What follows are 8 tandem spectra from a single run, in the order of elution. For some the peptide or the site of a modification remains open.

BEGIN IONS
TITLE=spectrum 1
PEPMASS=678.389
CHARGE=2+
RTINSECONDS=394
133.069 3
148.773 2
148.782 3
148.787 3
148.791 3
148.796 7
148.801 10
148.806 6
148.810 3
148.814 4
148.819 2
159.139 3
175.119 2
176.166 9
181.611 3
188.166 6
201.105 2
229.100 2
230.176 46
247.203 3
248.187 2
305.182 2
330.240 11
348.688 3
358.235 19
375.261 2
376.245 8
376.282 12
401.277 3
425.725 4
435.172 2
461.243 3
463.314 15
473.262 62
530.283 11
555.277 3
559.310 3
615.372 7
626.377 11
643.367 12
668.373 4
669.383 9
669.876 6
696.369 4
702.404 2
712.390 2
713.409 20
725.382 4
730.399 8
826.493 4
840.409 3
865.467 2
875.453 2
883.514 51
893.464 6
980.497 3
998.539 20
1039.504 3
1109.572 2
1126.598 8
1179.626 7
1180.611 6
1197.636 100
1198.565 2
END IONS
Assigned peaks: 376.28: y1 +K[TMT6plex], 463.31: y2 +S, 626.38: y3 +Y, 713.41: y4 +S, 826.49: y5 +I, 883.51: y6 +G, 998.54: y7 +N[Deamidated], 358.24: b1 +[TMT6plex]-Q, 473.26: b2 +N[Deamidated], 530.28: b3 +G, 643.37: b4 +I, 730.40: b5 +S, 893.46: b6 +Y, 980.50: b7 +S, 712.39: b5-18, 875.45: b6-18, 330.24: a1, 615.37: a4, 702.40: a5, 865.47: a6, 669.38: precursor-18^2, 669.88: precursor-17^2
Best match: [TMT6plex]-QN[Deamidated]GISYSK[TMT6plex], probability 99%
Modifications: a TMT 6/10/11-plex tag on the N-terminus, deamidation on N2 and a TMT 6/10/11-plex tag on K8; Formula: C54[13C]8H100N12[15N]2O19; Share of listed intensity explained: 50%; Protein: Large ribosomal subunit protein bL20 (rplT, P0A7L5); Position in protein: 71-78; Precursor neutral mass: 1354.763 Da

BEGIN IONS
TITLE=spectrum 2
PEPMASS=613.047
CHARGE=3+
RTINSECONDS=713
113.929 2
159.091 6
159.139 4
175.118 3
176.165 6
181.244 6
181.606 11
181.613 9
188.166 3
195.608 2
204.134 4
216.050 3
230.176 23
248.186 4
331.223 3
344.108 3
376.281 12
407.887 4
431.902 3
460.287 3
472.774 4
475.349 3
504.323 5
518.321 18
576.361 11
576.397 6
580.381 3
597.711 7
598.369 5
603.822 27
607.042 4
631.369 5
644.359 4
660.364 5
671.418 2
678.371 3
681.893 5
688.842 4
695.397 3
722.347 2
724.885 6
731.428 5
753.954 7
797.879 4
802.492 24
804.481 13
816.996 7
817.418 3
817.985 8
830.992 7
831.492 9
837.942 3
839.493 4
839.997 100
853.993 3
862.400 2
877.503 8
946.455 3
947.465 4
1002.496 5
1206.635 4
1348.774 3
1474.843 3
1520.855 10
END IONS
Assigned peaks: 376.28: y1 +K[TMT6plex], 475.35: y2 +V, 576.40: y3 +T, 802.49: y5 +PE, 580.38: y6^2 +K[TMT6plex], 753.95: y9^2 +FT[Formyl]A, 331.22: b1 +[TMT6plex]-T, 678.37: b4 +FT[Formyl]A, 518.32: b5^2 +K[TMT6plex], 631.37: b7^2 +PE, 681.89: b8^2 +T, 731.43: b9^2 +V, 671.42: y8-18^2, 660.36: b4-18, 607.04: precursor-18^3
Best match: [TMT6plex]-TFT[Formyl]AK[TMT6plex]PETVK[TMT6plex], probability 85% or anything else, probability 15%
Modifications: a TMT 6/10/11-plex tag on the N-terminus, formylation on T3, a TMT 6/10/11-plex tag on K5 and a TMT 6/10/11-plex tag on K10; Formula: C76[13C]12H144N15[15N]3O23; Share of listed intensity explained: 22%; Protein: Large ribosomal subunit protein uL13 (rplM, P0AA12); Position in protein: 3-12; Precursor neutral mass: 1836.119 Da

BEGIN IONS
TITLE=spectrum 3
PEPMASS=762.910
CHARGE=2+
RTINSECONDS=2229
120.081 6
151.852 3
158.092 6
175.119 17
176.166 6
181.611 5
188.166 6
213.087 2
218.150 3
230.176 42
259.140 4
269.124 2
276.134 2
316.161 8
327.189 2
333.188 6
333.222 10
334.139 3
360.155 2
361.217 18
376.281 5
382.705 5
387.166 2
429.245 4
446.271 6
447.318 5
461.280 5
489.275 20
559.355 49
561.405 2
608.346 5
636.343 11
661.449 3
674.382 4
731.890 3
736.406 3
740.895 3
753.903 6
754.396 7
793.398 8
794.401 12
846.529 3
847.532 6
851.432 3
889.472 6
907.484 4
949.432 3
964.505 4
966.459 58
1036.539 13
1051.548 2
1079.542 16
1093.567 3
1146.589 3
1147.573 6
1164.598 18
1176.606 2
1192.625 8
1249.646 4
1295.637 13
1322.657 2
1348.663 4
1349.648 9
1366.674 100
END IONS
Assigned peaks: 175.12: y1 +R, 333.19: y3 +GT, 446.27: y4 +L, 559.36: y5 +I, 674.38: y6 +D, 889.47: y8 +QS, 1036.54: y9 +F, 1164.60: y10 +Q, 489.28: b2 +[TMT6plex]-MQ, 636.34: b3 +F, 851.43: b5 +QS, 966.46: b6 +D, 1079.54: b7 +I, 1192.63: b8 +L, 1249.65: b9 +G, 158.09: y1-17, 259.14: y2-17, 316.16: y3-17, 429.25: y4-17, 1146.59: y10-18, 1147.57: y10-17, 949.43: b6-17, 461.28: a2, 608.35: a3, 1051.55: a7, 753.90: precursor-18^2, 754.40: precursor-17^2, 276.13: internal QF, 120.08: F immonium
Best match: [TMT6plex]-MQFQSDILGTR, probability 99%
Modifications: a TMT 6/10/11-plex tag on the N-terminus; Formula: C63[13C]4H110N17[15N]O20S; Share of listed intensity explained: 50%; Protein: Glycerol kinase (glpK, P0A6F4); Position in protein: 420-430; Precursor neutral mass: 1523.805 Da

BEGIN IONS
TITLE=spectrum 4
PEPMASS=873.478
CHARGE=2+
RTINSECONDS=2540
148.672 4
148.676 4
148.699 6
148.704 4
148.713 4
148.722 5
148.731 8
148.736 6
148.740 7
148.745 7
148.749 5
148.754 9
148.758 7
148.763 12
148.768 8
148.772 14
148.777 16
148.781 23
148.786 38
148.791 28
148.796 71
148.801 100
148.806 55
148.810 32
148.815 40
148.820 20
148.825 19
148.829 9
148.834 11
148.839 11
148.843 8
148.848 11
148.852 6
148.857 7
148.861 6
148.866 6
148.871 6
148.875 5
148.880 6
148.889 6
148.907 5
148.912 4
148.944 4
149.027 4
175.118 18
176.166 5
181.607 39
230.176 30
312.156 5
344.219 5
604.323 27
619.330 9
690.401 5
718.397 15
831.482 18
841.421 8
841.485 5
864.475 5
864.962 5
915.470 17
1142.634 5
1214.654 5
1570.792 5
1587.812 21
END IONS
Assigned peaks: 175.12: y1 +R, 604.32: y5, 915.47: y8 +PVD, 1214.65: y11 +SVI, 344.22: b1 +[TMT6plex]-N, 619.33: b4 +TSS, 718.40: b5 +V, 831.48: b6 +I, 1142.63: b9 +PVD, 690.40: a5, 864.48: precursor-18^2, 864.96: precursor-17^2
Best match: [TMT6plex]-NTSSVIPVDGLC[Carbamidomethyl]VR, probability 80% or anything else, probability 20%
Precursor neutral mass: 1744.941 Da

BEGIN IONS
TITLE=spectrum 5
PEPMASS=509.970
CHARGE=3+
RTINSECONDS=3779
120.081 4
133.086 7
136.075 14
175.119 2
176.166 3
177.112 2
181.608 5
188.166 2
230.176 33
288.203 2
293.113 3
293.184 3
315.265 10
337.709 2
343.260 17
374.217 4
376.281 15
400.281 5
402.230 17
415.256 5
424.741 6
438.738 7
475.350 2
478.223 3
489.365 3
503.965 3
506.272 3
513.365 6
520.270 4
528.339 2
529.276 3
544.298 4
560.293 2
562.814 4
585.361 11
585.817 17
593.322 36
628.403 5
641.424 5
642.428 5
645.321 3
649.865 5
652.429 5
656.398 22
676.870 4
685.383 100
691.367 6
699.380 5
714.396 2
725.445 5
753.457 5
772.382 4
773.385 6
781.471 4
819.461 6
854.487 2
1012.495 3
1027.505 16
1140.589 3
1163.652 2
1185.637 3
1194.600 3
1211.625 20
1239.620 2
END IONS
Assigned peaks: 376.28: y1 +K[TMT6plex], 489.37: y2 +I, 652.43: y3 +Y, 402.23: y4^2 +E[Cation:Na], 1185.64: y8, 593.32: y8^2, 343.26: b1 +[TMT6plex]-L, 725.45: b5, 315.27: a1, 503.97: precursor-18^3, 136.08: Y immonium
Best match: [TMT6plex]-LPGVEEYIK[TMT6plex] and a sodium ion in place of a proton (+21.982 Da), position not fixed by the fragments, probability 90%
Protein: Selenide, water dikinase (selD, P66794); Position in protein: 258-266; Precursor neutral mass: 1526.888 Da

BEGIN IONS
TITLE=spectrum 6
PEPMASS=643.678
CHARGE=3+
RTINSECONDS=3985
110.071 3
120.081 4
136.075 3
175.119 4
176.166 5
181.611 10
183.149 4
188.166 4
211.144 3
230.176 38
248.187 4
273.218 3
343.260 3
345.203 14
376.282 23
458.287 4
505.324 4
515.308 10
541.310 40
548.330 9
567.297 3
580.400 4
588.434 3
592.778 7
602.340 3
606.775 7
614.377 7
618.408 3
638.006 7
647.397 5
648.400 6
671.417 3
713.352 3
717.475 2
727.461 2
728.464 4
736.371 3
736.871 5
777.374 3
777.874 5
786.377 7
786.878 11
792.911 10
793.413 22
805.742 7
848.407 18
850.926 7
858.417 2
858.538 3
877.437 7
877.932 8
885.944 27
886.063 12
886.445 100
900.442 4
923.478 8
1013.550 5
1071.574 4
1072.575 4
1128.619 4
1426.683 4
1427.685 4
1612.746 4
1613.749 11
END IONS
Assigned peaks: 376.28: y1 +K[TMT6plex], 505.32: y2 +E, 618.41: y3 +I, 717.48: y4 +V, 541.31: y7^2 +VNE[Cation:Na], 736.37: y11^2, 792.91: y12^2 +L, 345.20: b1 +[TMT6plex]-D, 458.29: b2 +L, 515.31: b3 +G, 602.34: b4 +S, 848.41: b6 +MD, 638.01: precursor-17^3, 736.87: y11^2 isotope
Best match: [TMT6plex]-DLGSMDVNEVIEK[TMT6plex] and a sodium ion in place of a proton (+21.982 Da), position not fixed by the fragments, probability 90%
Protein: Threonine--tRNA ligase (thrS, Q8XE27); Position in protein: 615-627; Precursor neutral mass: 1928.012 Da

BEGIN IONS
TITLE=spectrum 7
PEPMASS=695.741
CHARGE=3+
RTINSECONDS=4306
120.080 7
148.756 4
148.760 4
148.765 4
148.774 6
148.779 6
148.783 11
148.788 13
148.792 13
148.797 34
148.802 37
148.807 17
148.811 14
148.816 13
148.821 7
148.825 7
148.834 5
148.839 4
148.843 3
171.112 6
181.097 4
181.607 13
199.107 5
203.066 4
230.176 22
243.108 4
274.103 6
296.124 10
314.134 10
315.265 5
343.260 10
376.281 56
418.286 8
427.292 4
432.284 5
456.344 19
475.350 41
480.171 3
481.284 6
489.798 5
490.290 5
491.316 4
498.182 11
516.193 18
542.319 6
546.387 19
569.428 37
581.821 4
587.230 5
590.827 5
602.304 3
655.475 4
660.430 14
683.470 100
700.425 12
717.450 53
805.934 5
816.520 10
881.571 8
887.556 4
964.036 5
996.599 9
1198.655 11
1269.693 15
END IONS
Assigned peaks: 376.28: y1 +K[TMT6plex], 475.35: y2 +V, 546.39: y3 +A, 660.43: y4 +N, 717.45: y5 +G, 816.52: y6 +V, 887.56: y7 +A, 343.26: b1 +[TMT6plex]-L, 456.34: b2 +L, 569.43: b3 +I, 683.47: b4 +N, 881.57: b6 +PT, 996.60: b7 +D, 1198.66: b9 +SD, 1269.69: b10 +A, 700.43: y5-17, 315.27: a1, 655.48: a4, 171.11: internal AV, 181.10: internal PT-18, 199.11: internal PT, 203.07: internal DS, 243.11: internal GNA, 274.10: internal SDA
Best match: [TMT6plex]-LLINPTDSDAVGNAVK[TMT6plex], probability 99%
Modifications: a TMT 6/10/11-plex tag on the N-terminus and a TMT 6/10/11-plex tag on K16; Formula: C86[13C]8H159N21[15N]2O29; Share of listed intensity explained: 56%; Protein: Ribose import binding protein RbsB (rbsB, P02925); Position in protein: 86-101; Precursor neutral mass: 2084.201 Da

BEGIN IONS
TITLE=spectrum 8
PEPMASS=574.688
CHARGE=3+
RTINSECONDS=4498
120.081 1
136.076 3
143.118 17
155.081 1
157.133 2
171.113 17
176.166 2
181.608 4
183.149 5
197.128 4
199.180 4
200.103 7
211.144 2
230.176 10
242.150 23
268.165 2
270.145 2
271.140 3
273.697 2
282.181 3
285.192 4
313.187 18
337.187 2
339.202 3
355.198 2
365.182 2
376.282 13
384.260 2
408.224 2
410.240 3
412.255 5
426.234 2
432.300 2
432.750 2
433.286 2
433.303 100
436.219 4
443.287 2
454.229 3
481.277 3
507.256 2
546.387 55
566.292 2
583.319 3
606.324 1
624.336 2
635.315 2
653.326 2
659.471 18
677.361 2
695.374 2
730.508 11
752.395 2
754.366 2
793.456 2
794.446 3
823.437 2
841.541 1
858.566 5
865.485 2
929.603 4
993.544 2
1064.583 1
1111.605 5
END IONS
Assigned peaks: 376.28: y1 +K[TMT6plex], 433.30: y2 +G, 546.39: y3 +I, 273.70: y3^2, 659.47: y4 +L, 730.51: y5 +A, 858.57: y6 +Q, 929.60: y7 +A, 171.11: b2 +AV, 242.15: b3 +A, 313.19: b4 +A, 412.26: b5 +V, 583.32: b7 +NG, 793.46: b9 +PI, 841.54: y6-17, 566.29: b7-17, 143.12: a2, 285.19: a4, 384.26: a5, 155.08: internal GP, 183.15: internal PI-28, 200.10: internal AQ, 211.14: internal PI, 268.17: internal GPI, 271.14: internal VNG, 282.18: internal PIA, 339.20: internal GPIA, 410.24: internal PIAQ, 481.28: internal PIAQA
Best match: AVAAVNGPIAQALIGK[TMT6plex], probability 99%
Modifications: a TMT 6/10/11-plex tag on K16; Formula: C75[13C]4H137N20[15N]O21; Share of listed intensity explained: 80%; Protein: Enolase (eno, P0A6Q1); Position in protein: 67-82; Precursor neutral mass: 1721.042 Da

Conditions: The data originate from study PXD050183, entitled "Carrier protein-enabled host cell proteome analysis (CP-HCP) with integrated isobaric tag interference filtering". Taxon: Escherichia coli. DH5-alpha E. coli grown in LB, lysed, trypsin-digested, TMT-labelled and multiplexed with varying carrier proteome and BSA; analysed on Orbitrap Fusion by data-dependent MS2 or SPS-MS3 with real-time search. Sample details: strain: DH5-alpha; material: cell lysate digest; medium: LB broth. Enzymatic digestion was performed using trypsin. Spectra were acquired by HCD fragmentation; the instrument was Orbitrap Fusion.